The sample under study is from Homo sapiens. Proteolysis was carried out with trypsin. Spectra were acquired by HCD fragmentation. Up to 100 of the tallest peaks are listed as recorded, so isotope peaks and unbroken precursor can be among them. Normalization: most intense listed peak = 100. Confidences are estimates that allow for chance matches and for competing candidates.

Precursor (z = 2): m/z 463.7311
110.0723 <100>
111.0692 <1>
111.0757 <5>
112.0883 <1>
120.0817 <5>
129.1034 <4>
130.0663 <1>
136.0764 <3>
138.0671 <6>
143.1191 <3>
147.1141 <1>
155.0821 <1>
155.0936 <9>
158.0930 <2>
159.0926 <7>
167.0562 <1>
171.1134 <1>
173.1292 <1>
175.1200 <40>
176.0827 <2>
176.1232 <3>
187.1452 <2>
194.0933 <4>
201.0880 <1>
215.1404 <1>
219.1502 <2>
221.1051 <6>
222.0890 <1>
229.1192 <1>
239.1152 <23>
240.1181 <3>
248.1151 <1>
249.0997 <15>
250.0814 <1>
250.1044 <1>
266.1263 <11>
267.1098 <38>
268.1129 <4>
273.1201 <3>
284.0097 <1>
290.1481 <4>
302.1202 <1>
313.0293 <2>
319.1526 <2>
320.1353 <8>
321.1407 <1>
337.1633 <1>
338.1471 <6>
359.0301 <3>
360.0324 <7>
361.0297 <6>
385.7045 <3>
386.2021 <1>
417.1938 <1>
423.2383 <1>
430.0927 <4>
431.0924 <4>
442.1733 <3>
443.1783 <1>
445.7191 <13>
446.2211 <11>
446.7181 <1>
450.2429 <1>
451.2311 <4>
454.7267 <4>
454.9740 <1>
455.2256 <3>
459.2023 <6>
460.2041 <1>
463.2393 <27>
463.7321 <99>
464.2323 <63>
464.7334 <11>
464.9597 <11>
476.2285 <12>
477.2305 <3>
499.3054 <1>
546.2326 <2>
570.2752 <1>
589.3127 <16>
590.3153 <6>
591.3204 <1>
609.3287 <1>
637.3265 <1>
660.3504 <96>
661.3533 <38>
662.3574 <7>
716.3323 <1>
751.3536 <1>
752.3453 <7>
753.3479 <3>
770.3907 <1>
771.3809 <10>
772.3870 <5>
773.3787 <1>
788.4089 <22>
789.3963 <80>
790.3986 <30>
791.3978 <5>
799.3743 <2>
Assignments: 110.0723 imm. H | 463.7321 prec++ | 660.3504 y5+ | 789.3963 y6+ | 464.2323 prec++ isotope | 175.1200 y1+ | 661.3533 y5+ isotope | 267.1098 b2+ | 790.3986 y6+ isotope | 239.1152 a2+ | 589.3127 y4+ | 249.0997 b2-H2O+ | 476.2285 y3+ | 464.7334 prec++ 2nd isotope | 771.3809 y6-H2O+ | 320.1353 b3-H2O+ | 662.3574 y5+ 2nd isotope | 159.0926 imm. W | 752.3453 b6+ | 590.3153 y4+ isotope | 338.1471 b3+ | 459.2023 y3-NH3+ | 111.0757 imm. H isotope | 791.3978 y6+ 2nd isotope | 772.3870 y6-H2O+ isotope | 451.2311 b4+ | 268.1129 b2+ isotope | 454.7267 prec-H2O++ | 290.1481 y2+ | 273.1201 y2-NH3+ | 477.2305 y3+ isotope | 753.3479 b6+ isotope | 455.2256 prec-H2O++ isotope | 240.1181 a2+ isotope | 176.1232 y1+ isotope | 158.0930 y1-NH3+ | 112.0883 imm. R-NH3 | 460.2041 y3-NH3+ isotope | 423.2383 a4+ | 201.0880 int(Q[Deamidated]A) | 250.1044 b2-H2O+ isotope | 591.3204 y4+ 2nd isotope | 250.0814 b2-NH3+ | 321.1407 b3-H2O+ isotope
Best candidate: HQ[Deamidated]ALWDR - confident
Modified residues: deamidation on Q2; Chemical formula: C41H59N13O12; Calculated monoisotopic mass: 925.4406 Da; Precursor error: +7.6 ppm; Intensity explained: 79%; Cleavages seen: 6 of 6; Organism: Homo sapiens; Observed mass: 925.448 Da